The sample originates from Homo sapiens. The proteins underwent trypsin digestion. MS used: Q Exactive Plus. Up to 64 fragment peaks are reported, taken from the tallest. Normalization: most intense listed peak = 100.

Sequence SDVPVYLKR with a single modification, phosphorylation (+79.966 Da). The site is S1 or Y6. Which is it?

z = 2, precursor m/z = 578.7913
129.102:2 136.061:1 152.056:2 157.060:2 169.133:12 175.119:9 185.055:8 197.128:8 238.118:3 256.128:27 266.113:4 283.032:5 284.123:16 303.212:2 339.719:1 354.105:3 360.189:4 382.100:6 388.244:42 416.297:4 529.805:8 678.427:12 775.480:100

Supporting ion data: y6++ at 388.244, y5 at 678.427 and y6 at 775.480. Fit: S1, not Y6. It sits on S1: S(+79.97)DVPVYLKR.

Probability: 99%
Interpreted peaks:
* 175.119 = y1
* 303.212 = y2
* 416.297 = y3
* 678.427 = y5
* 339.719 = y5++
* 775.480 = y6
* 388.244 = y6++
* 283.032 = b2
* 382.100 = b3
* 185.055 = b2-H3PO4
* 284.123 = b3-H3PO4
* 354.105 = a3
* 529.805 = p-H3PO4++
* 169.133 = int VP-CO
* 197.128 = int VP
* 360.189 = int PVY